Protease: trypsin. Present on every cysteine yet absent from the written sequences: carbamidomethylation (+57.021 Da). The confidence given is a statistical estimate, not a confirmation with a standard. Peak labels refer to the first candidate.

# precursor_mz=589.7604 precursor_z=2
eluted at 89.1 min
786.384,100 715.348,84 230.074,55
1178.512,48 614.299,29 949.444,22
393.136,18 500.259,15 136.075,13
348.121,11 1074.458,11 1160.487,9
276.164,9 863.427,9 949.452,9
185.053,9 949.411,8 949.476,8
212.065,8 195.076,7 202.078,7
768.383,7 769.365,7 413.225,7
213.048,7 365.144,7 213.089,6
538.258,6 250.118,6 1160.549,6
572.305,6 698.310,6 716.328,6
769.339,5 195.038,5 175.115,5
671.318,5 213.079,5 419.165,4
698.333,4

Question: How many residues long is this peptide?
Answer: It has 10 residues.

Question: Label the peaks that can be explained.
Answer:
136.08 → imm Y
212.07 → b2-H2O
213.05 → b2-NH3
230.07 → b2
276.16 → y2
365.14 → a3
393.14 → b3
413.23 → y3
500.26 → y4
614.30 → y5
698.31 → y6-NH3
715.35 → y6
768.38 → y7-H2O
769.37 → y7-NH3
786.38 → y7
949.45 → y8
1178.51 → parent

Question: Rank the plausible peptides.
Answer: {"DNYATNSHTR": "99%"}

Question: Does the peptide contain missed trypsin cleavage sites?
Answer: Missed sites: 0.